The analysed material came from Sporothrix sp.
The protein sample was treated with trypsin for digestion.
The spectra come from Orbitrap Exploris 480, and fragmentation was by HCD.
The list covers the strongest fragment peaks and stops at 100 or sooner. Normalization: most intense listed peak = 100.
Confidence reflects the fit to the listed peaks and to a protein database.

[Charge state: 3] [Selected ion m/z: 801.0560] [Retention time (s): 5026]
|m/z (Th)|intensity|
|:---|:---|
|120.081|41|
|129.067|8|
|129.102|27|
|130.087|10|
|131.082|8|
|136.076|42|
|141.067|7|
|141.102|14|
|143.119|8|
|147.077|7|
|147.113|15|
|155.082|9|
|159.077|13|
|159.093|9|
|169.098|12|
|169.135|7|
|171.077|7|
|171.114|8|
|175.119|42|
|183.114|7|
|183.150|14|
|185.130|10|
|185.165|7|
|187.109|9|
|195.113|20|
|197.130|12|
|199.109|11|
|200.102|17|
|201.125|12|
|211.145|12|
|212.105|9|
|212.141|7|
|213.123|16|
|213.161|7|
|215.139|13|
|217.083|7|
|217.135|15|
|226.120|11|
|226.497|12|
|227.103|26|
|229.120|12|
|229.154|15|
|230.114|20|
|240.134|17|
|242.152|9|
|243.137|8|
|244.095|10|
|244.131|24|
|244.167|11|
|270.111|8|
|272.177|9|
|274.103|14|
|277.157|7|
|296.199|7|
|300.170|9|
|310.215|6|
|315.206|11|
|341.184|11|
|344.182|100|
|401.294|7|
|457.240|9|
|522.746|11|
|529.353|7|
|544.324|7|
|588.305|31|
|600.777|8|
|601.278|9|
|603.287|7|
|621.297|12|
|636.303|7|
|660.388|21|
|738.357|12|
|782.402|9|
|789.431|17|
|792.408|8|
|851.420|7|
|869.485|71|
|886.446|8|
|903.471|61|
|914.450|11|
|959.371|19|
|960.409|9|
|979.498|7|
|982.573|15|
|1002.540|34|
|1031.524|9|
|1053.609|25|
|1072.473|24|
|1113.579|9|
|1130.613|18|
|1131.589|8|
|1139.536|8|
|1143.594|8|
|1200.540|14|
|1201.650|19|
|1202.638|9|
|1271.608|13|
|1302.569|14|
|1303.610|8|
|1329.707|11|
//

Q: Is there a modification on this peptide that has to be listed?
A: None to report.

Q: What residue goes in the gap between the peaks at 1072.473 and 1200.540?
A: The interval measures 128.067 and matches glutamine (Q), residue mass 128.059.

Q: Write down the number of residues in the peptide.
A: Residue count: 20.

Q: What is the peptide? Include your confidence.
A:
1. ASENYEHQIQAQVNEMQLIR (confidence 99%)

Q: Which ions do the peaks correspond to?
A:
y7	903.471
immonium Y	136.076
y1	175.119
y8	1002.540
b9	1072.473
y5	660.388
b8	959.371
y10	1201.650
y9	1130.613
y6	789.431
b10	1200.540
b2	159.077
y11	1329.707
b10++ M+1	601.278
y9-NH3	1113.579
b3-H2O	270.111
b10++	600.777
a2	131.082
y7-NH3	886.446
b2-H2O	141.067
y3	401.294
y4	529.353

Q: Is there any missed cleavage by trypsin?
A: Missed cleavages: none.

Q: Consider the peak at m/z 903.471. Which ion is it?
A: The signal at m/z 903.471 is annotated y7: the last 7 residues (NEMQLIR), charge 1+.

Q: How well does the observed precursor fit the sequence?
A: m/z calculated: 801.0570. Resulting error: -1.3 ppm.

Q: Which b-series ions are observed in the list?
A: b2, b8, b9 and b10.